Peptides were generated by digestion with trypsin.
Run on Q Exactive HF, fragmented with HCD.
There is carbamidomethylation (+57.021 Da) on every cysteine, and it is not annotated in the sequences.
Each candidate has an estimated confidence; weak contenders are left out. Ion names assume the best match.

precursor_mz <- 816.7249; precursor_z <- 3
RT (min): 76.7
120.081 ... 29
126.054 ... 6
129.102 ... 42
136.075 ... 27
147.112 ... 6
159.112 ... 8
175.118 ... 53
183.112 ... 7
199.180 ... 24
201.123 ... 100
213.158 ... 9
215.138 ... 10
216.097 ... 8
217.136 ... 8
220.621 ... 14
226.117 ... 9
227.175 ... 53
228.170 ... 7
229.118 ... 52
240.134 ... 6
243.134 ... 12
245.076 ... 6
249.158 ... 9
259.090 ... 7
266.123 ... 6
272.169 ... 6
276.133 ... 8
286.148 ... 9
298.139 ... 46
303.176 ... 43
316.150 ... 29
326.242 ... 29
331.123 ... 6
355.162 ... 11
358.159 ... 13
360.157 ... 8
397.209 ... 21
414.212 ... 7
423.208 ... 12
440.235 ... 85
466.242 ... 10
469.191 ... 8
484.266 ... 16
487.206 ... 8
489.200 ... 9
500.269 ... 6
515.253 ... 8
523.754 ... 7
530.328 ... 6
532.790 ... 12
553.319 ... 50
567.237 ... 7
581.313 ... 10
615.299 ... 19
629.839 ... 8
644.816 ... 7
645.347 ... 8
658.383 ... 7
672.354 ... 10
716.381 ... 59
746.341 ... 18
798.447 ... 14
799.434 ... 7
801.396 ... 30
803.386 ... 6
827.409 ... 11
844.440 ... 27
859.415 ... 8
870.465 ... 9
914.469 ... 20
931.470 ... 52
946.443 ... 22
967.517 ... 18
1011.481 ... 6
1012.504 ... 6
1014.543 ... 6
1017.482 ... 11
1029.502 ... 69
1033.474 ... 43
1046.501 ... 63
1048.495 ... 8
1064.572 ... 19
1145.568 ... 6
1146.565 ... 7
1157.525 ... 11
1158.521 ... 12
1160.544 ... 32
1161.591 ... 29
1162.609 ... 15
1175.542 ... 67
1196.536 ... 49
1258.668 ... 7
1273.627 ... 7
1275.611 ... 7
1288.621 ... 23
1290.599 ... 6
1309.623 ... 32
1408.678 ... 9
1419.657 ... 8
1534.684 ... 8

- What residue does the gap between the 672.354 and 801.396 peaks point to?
  Between the peaks lies a gap of 129.042, matching glutamate (E), for which the residue mass is 129.043.

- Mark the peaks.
  175.12 → y1 +R
303.18 → y2 +Q
440.24 → y3 +H
220.62 → y3++
553.32 → y4 +I
716.38 → y5 +Y
844.44 → y6 +Q
931.47 → y7 +S
466.24 → y7++
1046.50 → y8 +D
523.75 → y8++
1175.54 → y9 +E
1288.62 → y10 +L
644.82 → y10++
1419.66 → y11 +M
1534.68 → y12 +D
1017.48 → y16++
229.12 → b2 +DL
316.15 → b3 +S
672.35 → b6 +VKE
801.40 → b7 +E
1029.50 → b9 +LD
515.25 → b9++
1160.54 → b10 +M
1273.63 → b11 +L
286.15 → y2-NH3
423.21 → y3-NH3
827.41 → y6-NH3
414.21 → y6-NH3++
1157.53 → y9-H2O
1158.52 → y9-NH3
298.14 → b3-H2O
397.21 → b4-H2O
201.12 → a2
215.14 → internal-EL-CO
216.10 → internal-SQ
228.17 → internal-VK
243.13 → internal-EL
245.08 → internal-ED
259.09 → internal-EE
266.12 → internal-HQ
331.12 → internal-DSQ
358.16 → internal-ELD
360.16 → internal-LDM
489.20 → internal-ELDM
500.27 → internal-KEEL
136.08 → Imm-Y

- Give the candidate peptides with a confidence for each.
  DLSVKEELDMLEDSQYIHQR, probability 99%